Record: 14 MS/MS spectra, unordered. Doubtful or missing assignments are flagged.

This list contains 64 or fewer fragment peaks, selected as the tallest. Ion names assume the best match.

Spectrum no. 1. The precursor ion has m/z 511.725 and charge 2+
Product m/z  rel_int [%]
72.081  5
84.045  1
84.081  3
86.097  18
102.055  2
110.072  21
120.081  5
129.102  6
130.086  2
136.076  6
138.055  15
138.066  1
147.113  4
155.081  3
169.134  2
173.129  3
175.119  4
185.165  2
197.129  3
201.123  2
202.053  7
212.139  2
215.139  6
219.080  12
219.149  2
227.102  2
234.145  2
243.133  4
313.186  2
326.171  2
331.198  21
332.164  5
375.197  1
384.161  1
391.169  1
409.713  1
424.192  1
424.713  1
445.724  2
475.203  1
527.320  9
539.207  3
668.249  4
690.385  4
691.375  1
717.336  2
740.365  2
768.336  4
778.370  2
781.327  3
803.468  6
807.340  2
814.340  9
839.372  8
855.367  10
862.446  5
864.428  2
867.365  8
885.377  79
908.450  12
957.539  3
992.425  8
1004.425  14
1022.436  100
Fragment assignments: -
Peptide call: no peptide assigned

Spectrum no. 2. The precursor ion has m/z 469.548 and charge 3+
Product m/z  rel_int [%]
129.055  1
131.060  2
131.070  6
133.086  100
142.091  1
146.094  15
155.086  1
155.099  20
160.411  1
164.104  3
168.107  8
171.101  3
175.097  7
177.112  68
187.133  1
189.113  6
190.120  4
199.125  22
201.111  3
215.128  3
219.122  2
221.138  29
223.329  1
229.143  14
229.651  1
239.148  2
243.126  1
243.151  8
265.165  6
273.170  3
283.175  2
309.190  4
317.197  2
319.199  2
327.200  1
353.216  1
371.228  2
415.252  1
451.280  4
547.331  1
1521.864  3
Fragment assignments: -
Peptide call: unassigned

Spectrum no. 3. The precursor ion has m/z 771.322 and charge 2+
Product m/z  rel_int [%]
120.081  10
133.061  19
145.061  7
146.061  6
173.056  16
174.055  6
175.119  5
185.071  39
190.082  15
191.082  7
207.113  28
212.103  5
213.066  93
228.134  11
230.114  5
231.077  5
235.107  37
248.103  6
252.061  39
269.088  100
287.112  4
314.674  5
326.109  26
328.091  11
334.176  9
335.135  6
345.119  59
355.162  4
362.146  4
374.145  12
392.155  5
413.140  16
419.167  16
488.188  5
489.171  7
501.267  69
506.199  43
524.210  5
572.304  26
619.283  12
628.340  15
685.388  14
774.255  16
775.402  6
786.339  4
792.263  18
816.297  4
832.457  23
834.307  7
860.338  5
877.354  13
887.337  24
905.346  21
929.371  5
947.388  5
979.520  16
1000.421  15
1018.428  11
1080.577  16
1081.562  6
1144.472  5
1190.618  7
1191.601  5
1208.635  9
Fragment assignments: -
Peptide call: no reliable match

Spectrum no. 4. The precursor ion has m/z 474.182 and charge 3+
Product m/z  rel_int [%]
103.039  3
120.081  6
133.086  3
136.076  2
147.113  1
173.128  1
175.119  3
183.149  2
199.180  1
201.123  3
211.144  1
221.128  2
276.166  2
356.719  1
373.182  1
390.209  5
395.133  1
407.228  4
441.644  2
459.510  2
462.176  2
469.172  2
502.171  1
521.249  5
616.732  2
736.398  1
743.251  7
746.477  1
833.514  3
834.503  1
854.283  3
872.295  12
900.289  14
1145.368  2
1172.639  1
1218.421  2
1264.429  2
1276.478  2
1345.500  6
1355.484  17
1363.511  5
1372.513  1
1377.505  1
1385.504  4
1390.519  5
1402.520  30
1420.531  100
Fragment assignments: -
Peptide call: unknown

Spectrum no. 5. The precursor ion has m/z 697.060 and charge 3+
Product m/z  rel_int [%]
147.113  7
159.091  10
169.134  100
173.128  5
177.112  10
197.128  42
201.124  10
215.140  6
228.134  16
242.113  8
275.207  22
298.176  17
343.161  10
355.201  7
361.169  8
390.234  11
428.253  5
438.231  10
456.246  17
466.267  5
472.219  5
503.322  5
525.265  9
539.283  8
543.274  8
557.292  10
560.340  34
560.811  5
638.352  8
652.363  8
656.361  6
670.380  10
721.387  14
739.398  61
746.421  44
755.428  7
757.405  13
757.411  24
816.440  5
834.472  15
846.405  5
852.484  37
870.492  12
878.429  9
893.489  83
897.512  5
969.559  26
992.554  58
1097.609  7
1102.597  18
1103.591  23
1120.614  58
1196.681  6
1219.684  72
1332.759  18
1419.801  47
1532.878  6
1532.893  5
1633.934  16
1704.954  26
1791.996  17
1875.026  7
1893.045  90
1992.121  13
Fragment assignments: -
Peptide call: unidentified

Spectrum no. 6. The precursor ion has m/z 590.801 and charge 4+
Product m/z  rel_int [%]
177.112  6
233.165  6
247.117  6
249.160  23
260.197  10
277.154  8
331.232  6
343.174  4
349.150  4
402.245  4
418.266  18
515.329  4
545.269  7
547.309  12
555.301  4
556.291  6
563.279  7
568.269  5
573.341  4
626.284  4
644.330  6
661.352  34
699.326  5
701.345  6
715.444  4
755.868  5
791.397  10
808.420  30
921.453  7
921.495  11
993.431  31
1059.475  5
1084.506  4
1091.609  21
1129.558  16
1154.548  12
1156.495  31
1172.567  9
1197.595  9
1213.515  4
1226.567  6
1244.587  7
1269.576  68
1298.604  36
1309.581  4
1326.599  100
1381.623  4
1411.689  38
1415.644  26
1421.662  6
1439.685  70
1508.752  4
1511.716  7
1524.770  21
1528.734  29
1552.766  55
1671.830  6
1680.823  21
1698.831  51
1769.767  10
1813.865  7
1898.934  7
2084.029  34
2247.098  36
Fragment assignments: -
Peptide call: unknown

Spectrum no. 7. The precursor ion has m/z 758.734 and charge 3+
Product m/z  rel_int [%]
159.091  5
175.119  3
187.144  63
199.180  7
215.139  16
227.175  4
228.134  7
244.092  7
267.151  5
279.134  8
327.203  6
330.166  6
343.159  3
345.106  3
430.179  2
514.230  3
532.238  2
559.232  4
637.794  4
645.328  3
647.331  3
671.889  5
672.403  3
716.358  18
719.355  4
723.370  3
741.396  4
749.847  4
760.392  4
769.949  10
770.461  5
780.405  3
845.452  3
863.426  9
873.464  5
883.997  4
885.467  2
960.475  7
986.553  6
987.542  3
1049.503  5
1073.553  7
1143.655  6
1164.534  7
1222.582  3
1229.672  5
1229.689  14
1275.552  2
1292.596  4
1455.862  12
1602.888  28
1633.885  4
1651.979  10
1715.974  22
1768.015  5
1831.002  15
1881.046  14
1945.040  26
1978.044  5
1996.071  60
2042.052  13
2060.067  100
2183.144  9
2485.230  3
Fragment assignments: -
Peptide call: not identified

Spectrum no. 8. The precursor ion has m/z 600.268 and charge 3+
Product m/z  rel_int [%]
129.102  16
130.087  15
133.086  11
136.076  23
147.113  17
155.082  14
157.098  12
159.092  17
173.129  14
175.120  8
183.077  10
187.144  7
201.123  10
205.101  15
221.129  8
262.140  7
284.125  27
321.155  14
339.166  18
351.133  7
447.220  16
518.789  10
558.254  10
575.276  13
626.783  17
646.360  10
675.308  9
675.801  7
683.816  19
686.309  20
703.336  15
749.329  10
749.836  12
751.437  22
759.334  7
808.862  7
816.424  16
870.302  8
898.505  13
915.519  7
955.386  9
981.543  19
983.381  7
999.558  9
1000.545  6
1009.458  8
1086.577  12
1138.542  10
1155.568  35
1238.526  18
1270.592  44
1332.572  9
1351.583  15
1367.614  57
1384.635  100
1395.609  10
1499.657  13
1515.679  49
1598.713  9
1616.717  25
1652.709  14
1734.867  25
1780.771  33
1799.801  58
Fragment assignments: -
Peptide call: no reliable match

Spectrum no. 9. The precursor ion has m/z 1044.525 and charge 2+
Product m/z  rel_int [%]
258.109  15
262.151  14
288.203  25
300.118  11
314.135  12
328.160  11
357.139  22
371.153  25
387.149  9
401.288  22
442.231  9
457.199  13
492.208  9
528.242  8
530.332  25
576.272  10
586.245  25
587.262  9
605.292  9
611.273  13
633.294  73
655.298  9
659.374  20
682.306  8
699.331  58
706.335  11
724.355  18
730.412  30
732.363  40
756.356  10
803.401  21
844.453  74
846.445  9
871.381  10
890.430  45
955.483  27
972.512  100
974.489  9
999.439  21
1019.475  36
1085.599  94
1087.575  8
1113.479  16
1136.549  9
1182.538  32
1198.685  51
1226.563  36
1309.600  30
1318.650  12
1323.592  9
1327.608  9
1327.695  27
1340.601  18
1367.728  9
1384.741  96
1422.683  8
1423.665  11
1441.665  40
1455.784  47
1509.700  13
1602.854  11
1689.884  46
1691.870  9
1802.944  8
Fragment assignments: -
Peptide call: no confident match

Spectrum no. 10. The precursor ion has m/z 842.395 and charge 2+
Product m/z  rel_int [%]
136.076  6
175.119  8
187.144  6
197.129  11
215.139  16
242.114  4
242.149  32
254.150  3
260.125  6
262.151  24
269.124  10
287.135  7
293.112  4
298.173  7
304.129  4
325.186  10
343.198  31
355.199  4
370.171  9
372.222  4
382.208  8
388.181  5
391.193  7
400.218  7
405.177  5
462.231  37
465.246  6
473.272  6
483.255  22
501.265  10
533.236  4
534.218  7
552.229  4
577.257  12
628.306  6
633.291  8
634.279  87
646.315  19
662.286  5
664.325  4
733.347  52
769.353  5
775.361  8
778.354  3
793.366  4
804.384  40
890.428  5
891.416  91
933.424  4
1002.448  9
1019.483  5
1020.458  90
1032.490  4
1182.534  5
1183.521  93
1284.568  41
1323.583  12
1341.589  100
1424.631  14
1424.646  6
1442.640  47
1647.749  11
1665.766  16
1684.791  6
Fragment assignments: -
Peptide call: no confident match

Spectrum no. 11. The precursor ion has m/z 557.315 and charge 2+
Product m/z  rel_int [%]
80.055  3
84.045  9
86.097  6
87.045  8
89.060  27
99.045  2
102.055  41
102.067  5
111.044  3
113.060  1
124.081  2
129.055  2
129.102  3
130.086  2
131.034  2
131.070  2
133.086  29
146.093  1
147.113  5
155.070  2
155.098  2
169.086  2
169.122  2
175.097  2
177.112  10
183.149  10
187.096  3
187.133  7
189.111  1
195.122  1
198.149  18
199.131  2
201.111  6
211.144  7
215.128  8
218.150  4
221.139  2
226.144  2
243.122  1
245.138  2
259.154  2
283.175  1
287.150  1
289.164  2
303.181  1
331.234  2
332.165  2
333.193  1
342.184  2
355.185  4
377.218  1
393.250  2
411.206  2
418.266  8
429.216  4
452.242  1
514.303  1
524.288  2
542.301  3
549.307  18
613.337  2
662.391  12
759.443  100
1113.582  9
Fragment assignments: -
Peptide call: unidentified

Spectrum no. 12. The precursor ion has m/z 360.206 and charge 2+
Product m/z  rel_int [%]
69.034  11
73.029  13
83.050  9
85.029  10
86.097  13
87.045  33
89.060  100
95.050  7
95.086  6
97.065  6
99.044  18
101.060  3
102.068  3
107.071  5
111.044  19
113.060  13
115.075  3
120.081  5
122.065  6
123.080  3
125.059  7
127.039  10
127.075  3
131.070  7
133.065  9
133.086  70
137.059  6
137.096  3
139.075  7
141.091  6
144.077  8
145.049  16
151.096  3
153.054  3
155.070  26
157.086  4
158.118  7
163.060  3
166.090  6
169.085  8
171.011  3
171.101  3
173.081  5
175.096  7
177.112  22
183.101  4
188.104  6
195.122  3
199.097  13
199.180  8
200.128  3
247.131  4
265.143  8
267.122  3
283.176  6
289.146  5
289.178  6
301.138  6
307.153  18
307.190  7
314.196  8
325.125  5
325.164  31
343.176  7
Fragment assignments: -
Peptide call: none found

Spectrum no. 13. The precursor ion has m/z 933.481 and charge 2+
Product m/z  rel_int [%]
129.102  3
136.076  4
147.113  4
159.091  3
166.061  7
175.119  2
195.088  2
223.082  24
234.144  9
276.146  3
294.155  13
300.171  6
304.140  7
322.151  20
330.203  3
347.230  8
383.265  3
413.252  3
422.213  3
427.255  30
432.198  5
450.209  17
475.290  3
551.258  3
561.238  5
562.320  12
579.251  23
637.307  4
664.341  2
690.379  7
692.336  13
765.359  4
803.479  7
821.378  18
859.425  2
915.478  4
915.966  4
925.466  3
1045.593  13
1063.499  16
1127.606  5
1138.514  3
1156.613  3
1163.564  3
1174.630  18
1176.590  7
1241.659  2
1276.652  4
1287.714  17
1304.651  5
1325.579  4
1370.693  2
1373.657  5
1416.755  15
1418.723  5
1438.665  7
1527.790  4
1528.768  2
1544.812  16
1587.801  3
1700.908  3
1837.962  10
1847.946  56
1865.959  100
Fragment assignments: -
Peptide call: no peptide assigned

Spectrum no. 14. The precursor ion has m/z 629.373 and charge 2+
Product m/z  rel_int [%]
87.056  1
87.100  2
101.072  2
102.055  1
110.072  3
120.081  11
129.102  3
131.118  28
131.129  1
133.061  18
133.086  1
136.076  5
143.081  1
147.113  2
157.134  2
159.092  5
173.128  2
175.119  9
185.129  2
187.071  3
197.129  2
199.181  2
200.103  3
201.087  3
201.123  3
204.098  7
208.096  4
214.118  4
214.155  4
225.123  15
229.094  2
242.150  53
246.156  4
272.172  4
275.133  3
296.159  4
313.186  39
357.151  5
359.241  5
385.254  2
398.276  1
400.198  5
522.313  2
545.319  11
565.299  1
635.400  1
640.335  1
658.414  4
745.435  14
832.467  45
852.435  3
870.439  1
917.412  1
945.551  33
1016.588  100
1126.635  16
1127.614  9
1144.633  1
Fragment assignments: -
Peptide call: none found

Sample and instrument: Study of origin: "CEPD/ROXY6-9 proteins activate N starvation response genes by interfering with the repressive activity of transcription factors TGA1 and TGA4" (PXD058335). The sample was taken from Arabidopsis thaliana. The protease used was trypsin. Mass spectrometer used: Q Exactive HF. Where isotope peaks gave a fragment's charge, it was converted to its singly charged m/z.